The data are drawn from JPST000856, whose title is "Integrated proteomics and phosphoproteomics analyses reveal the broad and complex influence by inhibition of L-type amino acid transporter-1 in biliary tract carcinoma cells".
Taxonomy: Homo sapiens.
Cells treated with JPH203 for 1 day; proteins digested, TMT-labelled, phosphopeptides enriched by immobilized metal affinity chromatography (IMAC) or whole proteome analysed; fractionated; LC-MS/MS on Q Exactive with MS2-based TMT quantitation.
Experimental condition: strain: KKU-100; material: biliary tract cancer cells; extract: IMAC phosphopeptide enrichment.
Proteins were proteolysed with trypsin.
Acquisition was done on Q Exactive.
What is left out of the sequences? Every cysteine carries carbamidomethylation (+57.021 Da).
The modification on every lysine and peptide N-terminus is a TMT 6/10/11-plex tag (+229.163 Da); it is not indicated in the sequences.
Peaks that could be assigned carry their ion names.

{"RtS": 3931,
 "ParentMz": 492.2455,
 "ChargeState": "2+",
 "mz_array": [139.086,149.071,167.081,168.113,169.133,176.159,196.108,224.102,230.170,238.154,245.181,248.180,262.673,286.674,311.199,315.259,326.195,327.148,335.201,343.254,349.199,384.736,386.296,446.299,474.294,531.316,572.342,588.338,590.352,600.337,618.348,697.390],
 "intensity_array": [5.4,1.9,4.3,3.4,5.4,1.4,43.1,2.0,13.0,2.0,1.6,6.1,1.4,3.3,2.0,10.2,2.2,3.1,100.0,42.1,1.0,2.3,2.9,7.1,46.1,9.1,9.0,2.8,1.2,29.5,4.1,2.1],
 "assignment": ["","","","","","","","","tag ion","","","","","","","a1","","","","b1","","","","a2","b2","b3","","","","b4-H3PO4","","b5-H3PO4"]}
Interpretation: LMGS(ph)PVA, probability 99%
PTMs: phosphorylation on S4
Chemical formula: C37[13C]4H72N8[15N]O14PS
Precursor error: +0.3 ppm
Cleavages seen: 3 of 6
Protein: Serine/Arginine-related protein 53 (RSRC1, Q96IZ7)
Protein positions: 328-334
Stretches of unproven order: S4-A7